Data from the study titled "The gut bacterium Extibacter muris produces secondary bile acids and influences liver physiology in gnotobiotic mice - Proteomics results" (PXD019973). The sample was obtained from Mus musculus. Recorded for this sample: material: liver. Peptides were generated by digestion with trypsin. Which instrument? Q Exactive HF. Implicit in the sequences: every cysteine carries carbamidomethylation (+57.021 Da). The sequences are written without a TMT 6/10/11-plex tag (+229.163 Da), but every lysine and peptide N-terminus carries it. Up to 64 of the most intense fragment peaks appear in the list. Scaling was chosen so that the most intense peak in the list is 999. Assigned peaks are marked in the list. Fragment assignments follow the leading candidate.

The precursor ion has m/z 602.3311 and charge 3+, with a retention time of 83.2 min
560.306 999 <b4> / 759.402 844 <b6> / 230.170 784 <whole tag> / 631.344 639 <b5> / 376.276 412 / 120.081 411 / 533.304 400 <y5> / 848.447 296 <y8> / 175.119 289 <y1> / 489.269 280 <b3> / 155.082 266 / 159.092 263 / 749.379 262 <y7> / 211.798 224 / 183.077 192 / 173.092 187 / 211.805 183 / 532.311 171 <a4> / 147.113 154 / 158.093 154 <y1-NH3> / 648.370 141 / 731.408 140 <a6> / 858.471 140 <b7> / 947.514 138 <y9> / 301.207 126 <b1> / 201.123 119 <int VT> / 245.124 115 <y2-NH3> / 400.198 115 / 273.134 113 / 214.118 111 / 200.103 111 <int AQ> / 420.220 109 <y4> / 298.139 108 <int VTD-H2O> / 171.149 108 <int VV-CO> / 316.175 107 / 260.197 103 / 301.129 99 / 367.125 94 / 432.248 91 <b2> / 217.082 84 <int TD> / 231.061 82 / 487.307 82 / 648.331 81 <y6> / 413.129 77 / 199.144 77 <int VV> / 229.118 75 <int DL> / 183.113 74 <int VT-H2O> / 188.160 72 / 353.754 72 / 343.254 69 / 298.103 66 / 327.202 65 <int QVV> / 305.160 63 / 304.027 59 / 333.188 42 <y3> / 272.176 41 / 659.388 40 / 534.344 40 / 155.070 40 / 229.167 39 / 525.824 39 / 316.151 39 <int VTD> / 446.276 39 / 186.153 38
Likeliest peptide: AMGAAQVVVTDLSASR, probability 99%
Matched intensity: 63%
Bond coverage: 14 of 15
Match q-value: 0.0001
Species: Mus musculus
Precursor neutral mass: 1803.971 Da
Order not fixed by the main ion series: A14-S15